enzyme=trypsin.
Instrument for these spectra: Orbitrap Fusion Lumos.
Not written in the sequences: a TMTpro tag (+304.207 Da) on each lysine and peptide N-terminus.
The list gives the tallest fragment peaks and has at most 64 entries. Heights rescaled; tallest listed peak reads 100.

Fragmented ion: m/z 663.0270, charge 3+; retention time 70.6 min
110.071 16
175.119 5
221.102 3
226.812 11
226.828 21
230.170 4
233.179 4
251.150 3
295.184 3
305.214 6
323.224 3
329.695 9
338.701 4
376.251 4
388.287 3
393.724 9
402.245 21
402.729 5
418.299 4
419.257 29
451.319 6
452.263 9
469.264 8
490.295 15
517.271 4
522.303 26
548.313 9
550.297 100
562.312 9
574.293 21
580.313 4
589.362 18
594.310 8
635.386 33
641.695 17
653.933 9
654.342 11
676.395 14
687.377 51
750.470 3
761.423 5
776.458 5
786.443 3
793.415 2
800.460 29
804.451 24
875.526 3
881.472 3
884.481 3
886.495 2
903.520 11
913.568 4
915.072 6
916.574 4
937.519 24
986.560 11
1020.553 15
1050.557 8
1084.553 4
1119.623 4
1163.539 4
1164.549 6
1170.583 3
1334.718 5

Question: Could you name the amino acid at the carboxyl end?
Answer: Arginine [R].

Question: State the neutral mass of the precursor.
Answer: First m/z − 1.00728, then × 3: 1986.059 Da.

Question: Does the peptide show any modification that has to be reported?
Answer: Yes, modified as follows: oxidation on M7.

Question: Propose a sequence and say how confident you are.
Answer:
#1 ANVSQVM[Oxidation]HIIGDVAGR, 0.99

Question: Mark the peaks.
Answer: y1 +R = 175.12, y4 +VAG = 402.25, y5 +D = 517.27, y6 +G = 574.29, y7 +I = 687.38, y8 +I = 800.46, y9 +H = 937.52, y9²⁺ = 469.26, y10 +M[Oxidation] = 1084.55, b1 +A = 376.25, b2 +N = 490.30, b3 +V = 589.36, b4 +S = 676.40, b5 +Q = 804.45, b6 +V = 903.52, b7 +M[Oxidation] = 1050.56, b8²⁺ +H = 594.31, b12²⁺ = 793.42, y10-CH4SO = 1020.55, y11-CH4SO = 1119.62, y13-CH4SO = 1334.72, b5-H2O = 786.44, b6-NH3 = 886.50, b7-CH4SO = 986.56, b8-NH3 = 1170.58, a5 = 776.46, a6 = 875.53, precursor-CH4SO³⁺ = 641.70, internal-HI = 251.15, imm(H) = 110.07, whole tag = 305.21

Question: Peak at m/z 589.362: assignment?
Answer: The annotation at m/z 589.362 is b3, which stands for the first 3 residues (ANV), charge 1+.

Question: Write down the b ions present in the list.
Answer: b1, b2, b3, b4, b5, b6, b7, b8 and b12.

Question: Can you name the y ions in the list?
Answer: y1, y4, y5, y6, y7, y8, y9 and y10.

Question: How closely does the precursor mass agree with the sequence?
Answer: Against the calculated m/z of 663.0287, the error is -2.5 ppm.